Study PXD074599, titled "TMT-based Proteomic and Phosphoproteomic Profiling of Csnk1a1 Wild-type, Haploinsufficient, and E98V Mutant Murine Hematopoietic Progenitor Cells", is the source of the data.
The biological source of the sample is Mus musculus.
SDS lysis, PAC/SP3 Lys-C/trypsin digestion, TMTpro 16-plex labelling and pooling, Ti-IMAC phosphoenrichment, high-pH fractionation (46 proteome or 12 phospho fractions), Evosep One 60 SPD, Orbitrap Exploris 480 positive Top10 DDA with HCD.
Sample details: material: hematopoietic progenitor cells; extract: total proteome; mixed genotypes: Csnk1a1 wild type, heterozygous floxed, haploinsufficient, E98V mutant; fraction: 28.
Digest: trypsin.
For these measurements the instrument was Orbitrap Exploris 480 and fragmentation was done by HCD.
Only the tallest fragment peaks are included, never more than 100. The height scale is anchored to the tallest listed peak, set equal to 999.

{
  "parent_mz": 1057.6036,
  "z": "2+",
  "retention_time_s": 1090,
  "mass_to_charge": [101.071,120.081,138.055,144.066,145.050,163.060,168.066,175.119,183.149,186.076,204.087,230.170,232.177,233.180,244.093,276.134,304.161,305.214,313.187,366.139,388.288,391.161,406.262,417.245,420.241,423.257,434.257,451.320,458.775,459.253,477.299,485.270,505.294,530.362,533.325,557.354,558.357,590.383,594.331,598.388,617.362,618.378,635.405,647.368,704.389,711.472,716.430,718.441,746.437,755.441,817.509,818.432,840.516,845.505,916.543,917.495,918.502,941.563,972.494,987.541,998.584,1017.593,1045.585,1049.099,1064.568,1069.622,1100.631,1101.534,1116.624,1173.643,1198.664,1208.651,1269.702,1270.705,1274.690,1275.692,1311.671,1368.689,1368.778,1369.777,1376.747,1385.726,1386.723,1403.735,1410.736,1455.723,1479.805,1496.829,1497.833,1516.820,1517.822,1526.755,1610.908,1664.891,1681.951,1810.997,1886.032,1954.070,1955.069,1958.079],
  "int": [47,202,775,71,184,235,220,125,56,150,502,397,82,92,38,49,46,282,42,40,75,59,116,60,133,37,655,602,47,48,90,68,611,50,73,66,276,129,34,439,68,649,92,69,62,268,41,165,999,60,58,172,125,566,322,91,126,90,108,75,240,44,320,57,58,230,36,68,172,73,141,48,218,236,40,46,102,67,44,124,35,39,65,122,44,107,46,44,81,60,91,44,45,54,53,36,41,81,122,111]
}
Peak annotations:
ion	m/z
y1	451.320
y2	598.388
y3	711.472
y4	840.516
y5	941.563
y6	998.584
y7	1069.622
y8	1198.664
y9	1269.702
y10	1368.778
y11	1496.829
b1	434.257
b2	505.294
b3	618.378
b4	746.437
b5	845.505
b6	916.543
b7	1045.585
b8	1116.624
b9	1173.643
b10	1274.690
b11	1403.735
b12	1516.820
y11-NH3	1479.805
b11-H2O	1385.726
a1	406.262
a2	477.299
a3	590.383
a4	718.441
a5	817.509
a7	1017.593
prec-NH3 2+	1049.099
int ALQ	313.187
imm(Q)	101.071
imm(F)	120.081
whole tag	305.214
y9 M+1	1270.705
b10 M+1	1275.692
b11-H2O M+1	1386.723
b12 M+1	1517.822
Top candidate: (tmtpro)-EALQVAEAGTELFK(tmtpro)
ID confidence: 0.99
Alternatives: none
Calculated monoisotopic mass: 2113.1916 Da; Share of listed intensity explained: 58%; Cleavages seen: 13 of 13; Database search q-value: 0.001; Source protein: U3 small nucleolar RNA-associated protein 6 homolog (Utp6, Q8VCY6); Protein's organism: Mus musculus; Observed mass: 2113.193 Da